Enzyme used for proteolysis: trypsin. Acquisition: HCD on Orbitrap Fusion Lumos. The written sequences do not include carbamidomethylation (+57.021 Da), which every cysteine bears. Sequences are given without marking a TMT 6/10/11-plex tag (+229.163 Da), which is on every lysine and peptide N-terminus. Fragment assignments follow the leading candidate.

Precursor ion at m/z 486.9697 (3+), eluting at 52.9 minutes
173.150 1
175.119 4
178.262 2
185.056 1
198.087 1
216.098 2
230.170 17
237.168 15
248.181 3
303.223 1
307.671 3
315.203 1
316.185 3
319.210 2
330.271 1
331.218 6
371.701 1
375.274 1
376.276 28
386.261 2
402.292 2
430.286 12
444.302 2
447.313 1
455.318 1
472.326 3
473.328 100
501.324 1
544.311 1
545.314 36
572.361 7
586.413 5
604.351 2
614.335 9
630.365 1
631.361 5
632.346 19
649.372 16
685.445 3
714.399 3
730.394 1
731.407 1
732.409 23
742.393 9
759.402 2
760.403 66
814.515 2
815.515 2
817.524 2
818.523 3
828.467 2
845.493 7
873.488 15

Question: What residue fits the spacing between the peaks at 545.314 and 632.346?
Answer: The gap equals 87.032 and corresponds to serine (S), which has a residue mass of 87.032.

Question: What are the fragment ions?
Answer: y1 at 376.276, y2 at 473.328, y2++ at 237.168, y3 at 586.413, b1 at 331.218, b2 at 430.286, b3 at 545.314, b4 at 632.346, b5 at 760.403, b6 at 873.488, y2-H2O at 455.318, b4-H2O at 614.335, b5-H2O at 742.393, a1 at 303.223, a2 at 402.292, a4 at 604.351, a5 at 732.409, a6 at 845.493, int SQ-H2O at 198.087, int SQ at 216.098, intact tag at 230.170

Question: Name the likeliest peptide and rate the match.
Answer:
1. TVDSQLLPK (prob. 99%)

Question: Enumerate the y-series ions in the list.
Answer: y1, y2 and y3.

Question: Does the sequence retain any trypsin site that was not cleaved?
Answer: Zero.

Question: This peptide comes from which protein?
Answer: 60S ribosomal protein L6 (I79_004246, G3H278), residues 192 to 200 (not unique: other genes encoding it, 6).